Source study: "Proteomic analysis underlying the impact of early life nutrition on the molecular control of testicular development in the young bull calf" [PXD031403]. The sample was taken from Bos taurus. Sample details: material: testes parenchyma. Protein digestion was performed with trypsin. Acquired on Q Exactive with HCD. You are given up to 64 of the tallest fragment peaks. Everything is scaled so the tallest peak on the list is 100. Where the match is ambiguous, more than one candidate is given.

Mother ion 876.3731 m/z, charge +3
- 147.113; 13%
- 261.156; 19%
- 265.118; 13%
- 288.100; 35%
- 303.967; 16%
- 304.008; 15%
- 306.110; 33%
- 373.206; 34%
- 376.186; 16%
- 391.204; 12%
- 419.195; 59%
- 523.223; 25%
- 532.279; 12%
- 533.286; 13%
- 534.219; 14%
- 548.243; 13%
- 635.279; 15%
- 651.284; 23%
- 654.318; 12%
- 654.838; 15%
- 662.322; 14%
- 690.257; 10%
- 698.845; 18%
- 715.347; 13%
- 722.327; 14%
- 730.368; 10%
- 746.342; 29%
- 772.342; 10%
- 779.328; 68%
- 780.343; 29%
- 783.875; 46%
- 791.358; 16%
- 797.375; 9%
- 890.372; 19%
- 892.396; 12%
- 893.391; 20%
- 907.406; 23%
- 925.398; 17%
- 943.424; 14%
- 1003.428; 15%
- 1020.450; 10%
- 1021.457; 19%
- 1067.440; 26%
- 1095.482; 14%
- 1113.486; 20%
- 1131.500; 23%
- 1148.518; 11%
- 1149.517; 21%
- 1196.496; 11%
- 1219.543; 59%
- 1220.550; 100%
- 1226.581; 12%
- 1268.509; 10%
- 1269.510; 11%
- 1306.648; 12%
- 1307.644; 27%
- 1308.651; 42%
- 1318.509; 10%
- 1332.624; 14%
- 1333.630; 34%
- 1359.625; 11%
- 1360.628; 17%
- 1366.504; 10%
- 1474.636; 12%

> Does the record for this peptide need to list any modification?
Yes. On the peptide: carbamidomethylation on C15 and oxidation on M20.

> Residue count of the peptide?
Peptide length = 23 residues.

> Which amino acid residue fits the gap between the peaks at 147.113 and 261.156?
Taking the difference yields 114.043, in agreement with asparagine (N), residue mass 114.043.

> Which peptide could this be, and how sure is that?
* EYPHSSLESTLDNSC(cam)QGAQM(ox)DNK: 0.99

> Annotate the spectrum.
y1 at 147.113, y2 at 261.156, y3 at 376.186, y4 at 523.223, y5 at 651.284, y6 at 722.327, y7 at 779.328, y8 at 907.406, y9 at 1067.440, y9^2 at 534.219, y11 at 1268.509, b8 at 943.424, b10 at 1131.500, b12 at 1359.625, y7-CH4SO at 715.347, y8-NH3 at 890.372, y9-CH4SO at 1003.428, y12-NH3 at 1366.504, b8-H2O at 925.398, b10-H2O at 1113.486, b11-H2O at 1226.581, b14-NH3^2 at 772.342, a2 at 265.118, y11 iso1 at 1269.510, b12 iso1 at 1360.628

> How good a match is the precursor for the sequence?
The deviation from the calculated m/z of 876.3710 is +2.4 ppm.

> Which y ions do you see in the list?
y1, y2, y3, y4, y5, y6, y7, y8, y9 and y11.

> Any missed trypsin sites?
No site was missed.